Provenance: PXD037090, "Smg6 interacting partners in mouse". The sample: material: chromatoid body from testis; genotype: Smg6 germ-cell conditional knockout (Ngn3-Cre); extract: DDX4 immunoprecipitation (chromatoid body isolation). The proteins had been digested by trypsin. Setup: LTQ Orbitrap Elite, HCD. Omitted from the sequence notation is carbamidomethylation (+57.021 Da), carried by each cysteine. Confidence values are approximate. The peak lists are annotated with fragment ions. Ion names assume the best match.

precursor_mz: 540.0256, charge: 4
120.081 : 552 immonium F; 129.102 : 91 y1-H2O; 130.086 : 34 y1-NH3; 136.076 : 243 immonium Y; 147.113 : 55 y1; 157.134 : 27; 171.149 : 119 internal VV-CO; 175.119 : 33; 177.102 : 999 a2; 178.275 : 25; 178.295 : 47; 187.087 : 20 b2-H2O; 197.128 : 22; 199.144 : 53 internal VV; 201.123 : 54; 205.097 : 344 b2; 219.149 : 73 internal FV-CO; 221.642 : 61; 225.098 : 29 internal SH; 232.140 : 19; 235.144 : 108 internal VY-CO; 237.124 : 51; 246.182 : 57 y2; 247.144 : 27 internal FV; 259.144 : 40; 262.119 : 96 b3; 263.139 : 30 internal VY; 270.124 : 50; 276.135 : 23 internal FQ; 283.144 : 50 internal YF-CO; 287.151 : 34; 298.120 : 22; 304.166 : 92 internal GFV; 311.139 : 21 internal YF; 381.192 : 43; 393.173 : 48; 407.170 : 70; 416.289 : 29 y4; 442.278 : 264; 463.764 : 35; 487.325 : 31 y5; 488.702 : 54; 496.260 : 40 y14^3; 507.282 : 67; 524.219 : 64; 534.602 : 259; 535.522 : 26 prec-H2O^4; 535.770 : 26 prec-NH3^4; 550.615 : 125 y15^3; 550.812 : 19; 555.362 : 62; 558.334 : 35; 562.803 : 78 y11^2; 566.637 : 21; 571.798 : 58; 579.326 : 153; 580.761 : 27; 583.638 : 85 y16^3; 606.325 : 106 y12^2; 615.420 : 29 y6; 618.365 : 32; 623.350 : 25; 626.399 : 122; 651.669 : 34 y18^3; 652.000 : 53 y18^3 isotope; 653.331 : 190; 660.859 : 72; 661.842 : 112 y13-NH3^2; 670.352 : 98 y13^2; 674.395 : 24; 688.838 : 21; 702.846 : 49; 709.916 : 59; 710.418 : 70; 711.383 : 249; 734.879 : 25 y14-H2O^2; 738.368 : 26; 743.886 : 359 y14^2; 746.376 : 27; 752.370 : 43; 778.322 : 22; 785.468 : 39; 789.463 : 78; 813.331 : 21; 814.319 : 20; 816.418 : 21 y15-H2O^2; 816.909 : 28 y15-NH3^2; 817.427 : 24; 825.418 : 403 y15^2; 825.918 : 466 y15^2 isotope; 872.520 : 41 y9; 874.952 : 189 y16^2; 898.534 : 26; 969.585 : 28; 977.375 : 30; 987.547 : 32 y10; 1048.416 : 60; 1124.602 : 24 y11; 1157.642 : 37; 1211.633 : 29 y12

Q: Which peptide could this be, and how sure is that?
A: GFGFVYFQSHDAADKAAVVK [99%]

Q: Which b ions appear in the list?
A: b2 and b3.

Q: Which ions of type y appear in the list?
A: y1, y2, y4, y5, y6, y9, y10, y11, y12, y13, y14, y15, y16 and y18.